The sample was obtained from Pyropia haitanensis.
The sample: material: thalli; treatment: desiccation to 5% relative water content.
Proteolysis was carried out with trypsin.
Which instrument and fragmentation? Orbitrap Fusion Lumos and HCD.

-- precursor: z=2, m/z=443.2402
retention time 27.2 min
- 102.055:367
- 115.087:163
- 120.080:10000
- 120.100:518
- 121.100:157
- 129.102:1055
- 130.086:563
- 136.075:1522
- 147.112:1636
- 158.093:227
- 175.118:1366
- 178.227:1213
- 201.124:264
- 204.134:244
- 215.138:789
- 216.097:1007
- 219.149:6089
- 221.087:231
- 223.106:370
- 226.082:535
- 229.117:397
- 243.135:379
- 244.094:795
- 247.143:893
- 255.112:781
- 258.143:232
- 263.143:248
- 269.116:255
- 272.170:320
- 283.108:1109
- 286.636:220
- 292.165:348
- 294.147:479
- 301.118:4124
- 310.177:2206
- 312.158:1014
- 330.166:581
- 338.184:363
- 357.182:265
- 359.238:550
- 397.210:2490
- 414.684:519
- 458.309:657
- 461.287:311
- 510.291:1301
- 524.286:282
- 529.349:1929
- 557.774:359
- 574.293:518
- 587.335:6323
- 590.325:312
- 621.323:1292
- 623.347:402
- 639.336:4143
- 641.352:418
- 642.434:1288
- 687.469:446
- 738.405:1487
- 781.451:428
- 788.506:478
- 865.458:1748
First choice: FVELSYK - confident
Mods: none
Chemical formula: C43H64N8O12
Theoretical neutral mass: 884.4644 Da
Intensity explained: 55%
Cleavages seen: 6 of 6
Neutral mass: 884.466 Da
Residues the ladder does not order: none
Explained peaks: 147.11 y1, 310.18 y2, 397.21 y3, 510.29 y4, 639.34 y5, 738.41 y6, 247.14 b2, 129.10 y1-18, 130.09 y1-17, 292.17 y2-18, 621.32 y5-18, 219.15 a2, 201.12 int. LS, 215.14 int. EL-28, 229.12 int. VE, 243.14 int. EL, 312.16 int. ELS-18, 330.17 int. ELS, 102.06 imm. E, 120.08 imm. F, 136.08 imm. Y